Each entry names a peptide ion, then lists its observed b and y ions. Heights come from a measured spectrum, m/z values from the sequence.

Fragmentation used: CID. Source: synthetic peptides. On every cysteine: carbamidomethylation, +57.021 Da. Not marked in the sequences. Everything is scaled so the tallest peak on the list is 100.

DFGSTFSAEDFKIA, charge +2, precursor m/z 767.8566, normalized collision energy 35
mass=263.103 | intensity=2 | label=b2
mass=320.124 | intensity=1 | label=b3
mass=331.234 | intensity=6 | label=y3
mass=407.156 | intensity=2 | label=b4
mass=478.302 | intensity=4 | label=y4
mass=508.204 | intensity=3 | label=b5
mass=564.782 | intensity=1 | label=y10++
mass=593.329 | intensity=10 | label=y5
mass=608.298 | intensity=2 | label=y11++
mass=636.809 | intensity=3 | label=y12++
mass=655.272 | intensity=10 | label=b6
mass=666.791 | intensity=20 | label=b12++
mass=710.343 | intensity=8 | label=y13++
mass=722.372 | intensity=18 | label=y6
mass=723.333 | intensity=100 | label=b13++
mass=742.304 | intensity=6 | label=b7
mass=793.409 | intensity=6 | label=y7
mass=813.341 | intensity=6 | label=b8
mass=880.441 | intensity=12 | label=y8
mass=942.384 | intensity=8 | label=b9
mass=1027.510 | intensity=7 | label=y9
mass=1057.411 | intensity=6 | label=b10
mass=1128.557 | intensity=6 | label=y10
mass=1204.479 | intensity=18 | label=b11
mass=1215.589 | intensity=2 | label=y11
mass=1272.611 | intensity=4 | label=y12
mass=1332.574 | intensity=26 | label=b12

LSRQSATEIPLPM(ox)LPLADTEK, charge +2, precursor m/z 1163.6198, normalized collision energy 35
mass=377.203 | intensity=7 | label=y3
mass=492.230 | intensity=4 | label=y4
mass=563.267 | intensity=4 | label=y5
mass=643.352 | intensity=2 | label=b6
mass=744.400 | intensity=2 | label=b7
mass=773.404 | intensity=28 | label=y7
mass=873.442 | intensity=54 | label=b8
mass=886.488 | intensity=7 | label=y8
mass=986.527 | intensity=100 | label=b9
mass=1033.523 | intensity=2 | label=y9
mass=1063.562 | intensity=7 | label=y19++
mass=1083.579 | intensity=4 | label=b10
mass=1090.567 | intensity=7 | label=b20++
mass=1107.078 | intensity=4 | label=y20++
mass=1130.576 | intensity=72 | label=y10
mass=1196.663 | intensity=89 | label=b11
mass=1243.660 | intensity=2 | label=y11
mass=1340.713 | intensity=76 | label=y12
mass=1440.752 | intensity=7 | label=b13
mass=1453.797 | intensity=15 | label=y13
mass=1553.836 | intensity=22 | label=b14
mass=1582.840 | intensity=2 | label=y14
mass=1683.887 | intensity=2 | label=y15
mass=1763.972 | intensity=2 | label=b16
mass=1835.010 | intensity=7 | label=b17
mass=1950.036 | intensity=15 | label=b18

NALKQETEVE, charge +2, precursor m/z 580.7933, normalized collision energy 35
mass=186.087 | intensity=2 | label=b2
mass=247.129 | intensity=26 | label=y2
mass=299.171 | intensity=9 | label=b3
mass=376.171 | intensity=5 | label=y3
mass=393.211 | intensity=5 | label=b7++
mass=427.266 | intensity=5 | label=b4
mass=457.733 | intensity=54 | label=b8++
mass=477.219 | intensity=9 | label=y4
mass=488.253 | intensity=4 | label=y8++
mass=507.267 | intensity=100 | label=b9++
mass=523.772 | intensity=6 | label=y9++
mass=555.325 | intensity=5 | label=b5
mass=606.262 | intensity=1 | label=y5
mass=684.367 | intensity=14 | label=b6
mass=734.320 | intensity=7 | label=y6
mass=785.415 | intensity=29 | label=b7
mass=862.415 | intensity=14 | label=y7
mass=914.458 | intensity=71 | label=b8
mass=975.499 | intensity=6 | label=y8
mass=1013.526 | intensity=36 | label=b9

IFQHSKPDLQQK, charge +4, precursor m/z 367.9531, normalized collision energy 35
mass=258.661 | intensity=1 | label=y4++
mass=261.160 | intensity=1 | label=b2
mass=318.500 | intensity=2 | label=b8+++
mass=360.865 | intensity=2 | label=y9+++
mass=403.230 | intensity=4 | label=y3
mass=452.574 | intensity=100 | label=y11+++
mass=472.264 | intensity=3 | label=y8++
mass=516.314 | intensity=1 | label=y4
mass=540.793 | intensity=8 | label=y9++

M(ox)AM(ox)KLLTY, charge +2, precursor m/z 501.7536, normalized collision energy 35
mass=182.081 | intensity=57 | label=y1
mass=219.080 | intensity=5 | label=b2
mass=283.129 | intensity=84 | label=y2
mass=304.151 | intensity=2 | label=b5++
mass=319.200 | intensity=2 | label=y5++
mass=360.693 | intensity=4 | label=b6++
mass=366.115 | intensity=7 | label=b3
mass=392.717 | intensity=2 | label=y6++
mass=396.213 | intensity=9 | label=y3
mass=411.217 | intensity=73 | label=b7++
mass=428.236 | intensity=2 | label=y7++
mass=494.210 | intensity=24 | label=b4
mass=607.294 | intensity=15 | label=b5
mass=637.392 | intensity=6 | label=y5
mass=720.378 | intensity=100 | label=b6
mass=784.427 | intensity=9 | label=y6
mass=821.426 | intensity=75 | label=b7
mass=855.464 | intensity=2 | label=y7

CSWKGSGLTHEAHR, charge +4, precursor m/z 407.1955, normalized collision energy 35
mass=156.593 | intensity=3 | label=y2++
mass=175.119 | intensity=6 | label=y1
mass=192.111 | intensity=2 | label=y3++
mass=248.070 | intensity=10 | label=b2
mass=256.632 | intensity=2 | label=y4++
mass=281.626 | intensity=3 | label=b4++
mass=288.488 | intensity=2 | label=y7+++
mass=307.495 | intensity=2 | label=y8+++
mass=310.136 | intensity=1 | label=b5++
mass=312.178 | intensity=3 | label=y2
mass=325.162 | intensity=5 | label=y5++
mass=336.505 | intensity=5 | label=y9+++
mass=353.652 | intensity=3 | label=b6++
mass=355.513 | intensity=4 | label=y10+++
mass=372.175 | intensity=7 | label=b10+++
mass=375.686 | intensity=20 | label=y6++
mass=382.163 | intensity=1 | label=b7++
mass=383.215 | intensity=15 | label=y3
mass=398.211 | intensity=100 | label=y11+++
mass=415.189 | intensity=5 | label=b11+++
mass=432.228 | intensity=5 | label=y7++
mass=434.149 | intensity=3 | label=b3
mass=438.705 | intensity=4 | label=b8++
mass=460.237 | intensity=13 | label=y12+++
mass=460.738 | intensity=48 | label=y8++
mass=484.554 | intensity=8 | label=b13+++
mass=489.229 | intensity=12 | label=b9++
mass=504.254 | intensity=10 | label=y9++
mass=512.258 | intensity=10 | label=y4
mass=532.765 | intensity=16 | label=y10++
mass=557.759 | intensity=4 | label=b10++
mass=562.244 | intensity=2 | label=b4
mass=596.813 | intensity=3 | label=y11++
mass=649.316 | intensity=2 | label=y5